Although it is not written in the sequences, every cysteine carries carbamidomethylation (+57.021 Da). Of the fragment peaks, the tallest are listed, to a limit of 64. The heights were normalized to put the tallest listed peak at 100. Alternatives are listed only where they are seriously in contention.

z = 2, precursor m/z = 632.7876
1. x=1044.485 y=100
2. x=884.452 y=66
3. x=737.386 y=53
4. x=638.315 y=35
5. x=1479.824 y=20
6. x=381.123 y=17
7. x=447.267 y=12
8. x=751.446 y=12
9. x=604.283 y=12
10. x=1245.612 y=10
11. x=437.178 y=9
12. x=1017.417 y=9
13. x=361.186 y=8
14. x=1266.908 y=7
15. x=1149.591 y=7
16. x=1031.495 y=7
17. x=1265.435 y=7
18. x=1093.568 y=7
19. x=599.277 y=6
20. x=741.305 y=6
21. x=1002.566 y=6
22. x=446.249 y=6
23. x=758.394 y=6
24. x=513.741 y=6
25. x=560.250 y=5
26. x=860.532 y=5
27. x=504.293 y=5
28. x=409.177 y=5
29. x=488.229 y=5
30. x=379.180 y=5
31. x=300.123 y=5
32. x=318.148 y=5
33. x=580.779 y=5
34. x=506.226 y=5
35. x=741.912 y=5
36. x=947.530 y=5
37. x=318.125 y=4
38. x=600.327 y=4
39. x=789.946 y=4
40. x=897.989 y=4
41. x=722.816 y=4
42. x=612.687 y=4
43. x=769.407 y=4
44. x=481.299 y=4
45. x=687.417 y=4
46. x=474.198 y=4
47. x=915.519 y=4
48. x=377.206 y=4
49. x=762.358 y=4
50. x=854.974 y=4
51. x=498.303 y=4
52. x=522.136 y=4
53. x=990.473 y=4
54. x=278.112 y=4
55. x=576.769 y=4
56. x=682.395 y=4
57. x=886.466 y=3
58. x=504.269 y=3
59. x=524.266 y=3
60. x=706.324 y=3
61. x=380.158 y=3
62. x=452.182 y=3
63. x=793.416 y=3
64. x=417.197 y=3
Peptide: GYCFVNFETK
Chance of being right: 0.99
Modified residues: only the fixed ones
Molecular formula: C58H81N13O17S
Monoisotopic mass: 1263.5594 Da
Share of listed intensity explained: 53%
Cleavages seen: 8 of 9
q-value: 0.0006
Precursor neutral mass: 1263.561 Da
Labelled peaks:
y8	1044.485
y7	884.452
y6	737.386
y5	638.315
b3	381.123
y9^2	604.283
b8	1017.417
internal FVN	361.186
b6	741.305
y8-H2O^2	513.741
y3	377.206
y4	524.266

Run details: Material from Mus musculus was analysed. Experimental condition: material: kidney. Digestion enzyme: trypsin. The experiment used timsTOF Pro as its mass spectrometer. Fragments with a clear isotope pattern were recalculated as singly charged ions.